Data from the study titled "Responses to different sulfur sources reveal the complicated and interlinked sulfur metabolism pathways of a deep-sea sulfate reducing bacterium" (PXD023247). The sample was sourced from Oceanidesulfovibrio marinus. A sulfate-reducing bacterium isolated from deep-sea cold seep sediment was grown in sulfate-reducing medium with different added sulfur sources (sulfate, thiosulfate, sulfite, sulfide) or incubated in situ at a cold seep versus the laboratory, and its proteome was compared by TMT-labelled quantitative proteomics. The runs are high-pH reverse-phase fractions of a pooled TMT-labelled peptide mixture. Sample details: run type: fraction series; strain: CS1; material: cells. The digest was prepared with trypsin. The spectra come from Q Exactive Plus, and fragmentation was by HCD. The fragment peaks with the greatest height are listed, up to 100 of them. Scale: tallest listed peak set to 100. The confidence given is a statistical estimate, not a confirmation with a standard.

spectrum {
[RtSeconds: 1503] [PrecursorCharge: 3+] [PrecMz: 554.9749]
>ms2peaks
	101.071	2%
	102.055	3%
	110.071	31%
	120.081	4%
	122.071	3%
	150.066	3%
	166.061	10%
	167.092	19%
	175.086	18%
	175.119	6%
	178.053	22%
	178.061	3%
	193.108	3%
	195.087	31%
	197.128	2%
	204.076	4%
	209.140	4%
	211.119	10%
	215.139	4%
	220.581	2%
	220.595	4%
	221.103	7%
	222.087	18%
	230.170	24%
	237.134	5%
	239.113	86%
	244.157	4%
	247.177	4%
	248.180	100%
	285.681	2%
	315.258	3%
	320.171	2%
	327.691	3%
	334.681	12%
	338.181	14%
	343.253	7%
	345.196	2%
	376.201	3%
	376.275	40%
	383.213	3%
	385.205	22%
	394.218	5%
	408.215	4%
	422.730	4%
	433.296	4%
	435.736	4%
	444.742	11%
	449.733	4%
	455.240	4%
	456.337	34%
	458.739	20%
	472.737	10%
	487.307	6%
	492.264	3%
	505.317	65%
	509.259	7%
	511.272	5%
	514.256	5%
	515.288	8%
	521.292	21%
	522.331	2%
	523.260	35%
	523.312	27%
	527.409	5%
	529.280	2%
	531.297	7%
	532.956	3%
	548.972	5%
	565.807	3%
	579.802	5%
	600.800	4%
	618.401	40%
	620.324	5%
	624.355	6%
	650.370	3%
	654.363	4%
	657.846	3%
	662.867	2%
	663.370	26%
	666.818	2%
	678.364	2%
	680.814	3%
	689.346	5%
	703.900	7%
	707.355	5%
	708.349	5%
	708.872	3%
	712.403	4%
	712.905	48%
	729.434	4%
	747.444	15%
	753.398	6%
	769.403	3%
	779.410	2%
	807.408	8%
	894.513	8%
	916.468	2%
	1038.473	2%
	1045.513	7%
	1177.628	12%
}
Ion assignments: {"y1": 376.275, "y2": 505.317, "y3": 618.401, "y4": 747.444, "y5": 894.513, "b4²⁺": 327.691, "b5": 769.403, "b5²⁺": 385.205, "b6": 916.468, "b6²⁺": 458.739, "b7": 1045.513, "b7²⁺": 523.260, "b8²⁺": 579.802, "y2-H2O": 487.307, "y2-H2O²⁺": 244.157, "y4-H2O": 729.434, "y8-H2O": 1177.628, "y9-H2O²⁺": 657.846, "b5-H2O²⁺": 376.201, "b6-H2O²⁺": 449.733, "b7-H2O²⁺": 514.256, "p-H2O³⁺": 548.972, "imm(E)": 102.055, "imm(H)": 110.071, "imm(F)": 120.081, "whole tag": 230.170}
Rank 1: [+229.1629]-THVSDFEIEK[+229.1629]
Conf.: very high
Modifications: a TMT 6/10/11-plex tag on the N-terminus and a TMT 6/10/11-plex tag on K10
Elemental formula: C69[13C]8H121N15[15N]2O23
Calculated monoisotopic mass: 1661.9030 Da
Precursor mass error: -0.1 ppm
Intensity explained: 34%
Taxon: Oceanidesulfovibrio marinus
Measured neutral mass: 1661.903 Da